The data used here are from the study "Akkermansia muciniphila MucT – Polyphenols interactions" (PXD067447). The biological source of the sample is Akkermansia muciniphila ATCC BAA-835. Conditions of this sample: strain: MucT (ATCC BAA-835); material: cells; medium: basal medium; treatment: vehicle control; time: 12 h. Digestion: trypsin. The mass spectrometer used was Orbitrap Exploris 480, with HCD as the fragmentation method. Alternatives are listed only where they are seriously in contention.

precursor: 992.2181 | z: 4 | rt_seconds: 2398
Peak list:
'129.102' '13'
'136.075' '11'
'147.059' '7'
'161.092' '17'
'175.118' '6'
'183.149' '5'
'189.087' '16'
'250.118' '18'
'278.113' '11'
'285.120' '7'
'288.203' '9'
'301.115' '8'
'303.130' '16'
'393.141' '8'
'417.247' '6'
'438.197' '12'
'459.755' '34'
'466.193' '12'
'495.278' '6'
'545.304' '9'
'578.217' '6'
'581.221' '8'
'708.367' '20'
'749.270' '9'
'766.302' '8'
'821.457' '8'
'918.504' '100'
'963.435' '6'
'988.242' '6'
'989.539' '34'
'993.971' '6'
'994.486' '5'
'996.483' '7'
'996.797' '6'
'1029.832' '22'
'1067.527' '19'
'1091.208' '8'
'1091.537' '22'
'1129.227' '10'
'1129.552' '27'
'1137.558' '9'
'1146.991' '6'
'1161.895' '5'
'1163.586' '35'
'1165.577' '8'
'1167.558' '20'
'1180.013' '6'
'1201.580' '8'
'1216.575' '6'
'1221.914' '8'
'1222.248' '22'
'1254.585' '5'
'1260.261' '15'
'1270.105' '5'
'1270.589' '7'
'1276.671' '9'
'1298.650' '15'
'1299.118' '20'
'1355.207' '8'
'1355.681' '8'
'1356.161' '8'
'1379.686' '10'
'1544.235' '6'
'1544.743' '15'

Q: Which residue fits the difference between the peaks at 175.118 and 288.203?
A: Difference 113.085, in line with leucine or isoleucine (L/I) (residue mass 113.084).

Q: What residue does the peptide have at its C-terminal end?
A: The residue is arginine (R).

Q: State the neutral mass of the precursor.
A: Computed: 3964.843 Da. Method: (m/z − 1.00728) × 4.

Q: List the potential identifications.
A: TSNYDNAITNYLGHQSAESTKGSFCIC[Propionamide]APLYQELR
ID confidence: fairly confident, 90%

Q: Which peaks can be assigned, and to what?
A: 175.118 y1 | 288.203 y2 | 417.247 y3 | 545.304 y4 | 708.367 y5 | 821.457 y6 | 918.504 y7 | 459.755 y7 2+ | 989.539 y8 | 495.278 y8 2+ | 1163.586 y9 | 1276.671 y10 | 1379.686 y11 | 1137.558 y20 2+ | 1201.580 y21 2+ | 1270.105 y22 2+ | 1544.235 y27 2+ | 1029.832 y27 3+ | 1067.527 y28 3+ | 1091.208 y29 3+ | 1129.227 y30 3+ | 1167.558 y31 3+ | 1221.914 y32 3+ | 189.087 b2 | 303.130 b3 | 466.193 b4 | 581.221 b5 | 766.302 b7 | 285.120 b3-H2O | 749.270 b7-NH3 | 161.092 a2 | 438.197 a4 | 250.118 int(NY-CO) | 278.113 int(NY) | 301.115 int(DNA) | 393.141 int(NYD) | 136.075 imm(Y) | 1091.537 y29 3+ isotope | 1129.552 y30 3+ isotope | 1222.248 y32 3+ isotope | 1544.743 y27 2+ isotope

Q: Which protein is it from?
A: Bifunctional purine biosynthesis protein PurH (purH, B2URE6), residues 181 to 215.

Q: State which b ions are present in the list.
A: b2, b3, b4, b5 and b7.